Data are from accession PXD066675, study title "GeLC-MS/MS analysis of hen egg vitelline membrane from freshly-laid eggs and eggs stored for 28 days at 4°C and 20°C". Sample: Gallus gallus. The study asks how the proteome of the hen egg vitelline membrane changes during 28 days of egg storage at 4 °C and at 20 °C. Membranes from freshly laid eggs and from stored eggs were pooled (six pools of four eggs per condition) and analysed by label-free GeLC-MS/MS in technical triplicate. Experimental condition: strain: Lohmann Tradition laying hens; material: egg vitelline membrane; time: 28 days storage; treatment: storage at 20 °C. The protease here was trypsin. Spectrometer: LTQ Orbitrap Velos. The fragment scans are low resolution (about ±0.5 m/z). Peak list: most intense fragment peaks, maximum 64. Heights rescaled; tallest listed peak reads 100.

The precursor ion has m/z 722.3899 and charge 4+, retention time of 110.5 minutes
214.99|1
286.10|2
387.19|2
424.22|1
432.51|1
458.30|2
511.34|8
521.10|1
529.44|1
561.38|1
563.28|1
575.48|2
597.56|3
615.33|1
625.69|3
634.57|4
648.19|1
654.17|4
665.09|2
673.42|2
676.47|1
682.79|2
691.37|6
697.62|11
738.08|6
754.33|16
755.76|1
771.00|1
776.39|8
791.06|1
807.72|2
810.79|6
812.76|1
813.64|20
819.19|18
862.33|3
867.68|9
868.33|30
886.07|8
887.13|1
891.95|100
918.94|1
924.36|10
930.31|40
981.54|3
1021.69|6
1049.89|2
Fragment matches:
| m/z | ion |
|---|---|
| 597.56 | y10²⁺ |
| 697.62 | y12²⁺ |
| 754.33 | y13²⁺ |
| 810.79 | y14²⁺ |
| 867.68 | y15²⁺ |
| 924.36 | y16²⁺ |
| 981.54 | y17²⁺ |
| 891.95 | y23³⁺ |
| 930.31 | y24³⁺ |
| 634.57 | b11²⁺ |
| 819.19 | b21³⁺ or y21³⁺ |
Possible identities:
1. VDAFQDLHNLNLLSLYDNKLQTIAK (very strong, 99%)
Mods: none
Elemental formula: C130H208N34O40
Bond coverage: 9 of 24
Source protein: Slit homolog 2 protein (SLIT2, A0A8V0Y6V4)
Protein positions: 392-416
Protein's organism: Gallus gallus
Neutral mass: 2885.530 Da